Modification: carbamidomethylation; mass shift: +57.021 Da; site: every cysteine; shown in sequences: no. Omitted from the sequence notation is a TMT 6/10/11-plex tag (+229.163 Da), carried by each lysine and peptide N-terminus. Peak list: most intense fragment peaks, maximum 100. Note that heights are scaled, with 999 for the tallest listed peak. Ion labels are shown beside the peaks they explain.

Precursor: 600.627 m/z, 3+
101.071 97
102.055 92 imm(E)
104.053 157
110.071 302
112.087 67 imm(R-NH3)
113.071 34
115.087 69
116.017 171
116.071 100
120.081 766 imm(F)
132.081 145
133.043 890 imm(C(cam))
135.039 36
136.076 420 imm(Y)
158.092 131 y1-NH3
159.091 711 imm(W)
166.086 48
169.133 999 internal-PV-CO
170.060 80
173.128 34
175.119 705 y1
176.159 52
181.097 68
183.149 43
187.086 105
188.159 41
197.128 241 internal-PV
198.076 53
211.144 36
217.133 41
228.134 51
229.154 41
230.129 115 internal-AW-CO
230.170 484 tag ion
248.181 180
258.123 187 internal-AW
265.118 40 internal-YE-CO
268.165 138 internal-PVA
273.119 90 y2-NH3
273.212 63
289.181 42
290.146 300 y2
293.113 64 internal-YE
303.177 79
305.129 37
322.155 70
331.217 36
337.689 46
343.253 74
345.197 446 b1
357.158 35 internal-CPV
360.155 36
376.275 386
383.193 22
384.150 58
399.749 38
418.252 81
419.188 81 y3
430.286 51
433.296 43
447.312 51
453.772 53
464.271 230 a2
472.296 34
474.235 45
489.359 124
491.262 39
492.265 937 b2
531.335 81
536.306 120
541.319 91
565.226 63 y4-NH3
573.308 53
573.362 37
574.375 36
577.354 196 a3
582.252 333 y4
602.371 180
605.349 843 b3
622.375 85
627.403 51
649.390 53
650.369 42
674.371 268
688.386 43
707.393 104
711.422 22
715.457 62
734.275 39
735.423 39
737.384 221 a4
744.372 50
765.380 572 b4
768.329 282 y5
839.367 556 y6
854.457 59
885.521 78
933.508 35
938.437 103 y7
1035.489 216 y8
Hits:
  DFLCPVAWYEDR (0.99)
Chemical formula: C80[13C]4H119N18[15N]O23S; Calculated mass: 1798.8551 Da; Intensity explained: 69%; Bonds covered: 11 of 11; From protein: Homogentisate 1,2-dioxygenase (HGD, A0A669CLR0); Position in protein: 240-251; Species: Oreochromis niloticus

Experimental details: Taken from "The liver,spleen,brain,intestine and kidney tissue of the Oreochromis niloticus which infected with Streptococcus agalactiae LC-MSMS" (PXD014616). Species sampled: Oreochromis niloticus niloticus. Recorded for this sample: fraction: 10. Peptides were produced with trypsin as the protease. Fragmentation by HCD; spectra measured on Q Exactive.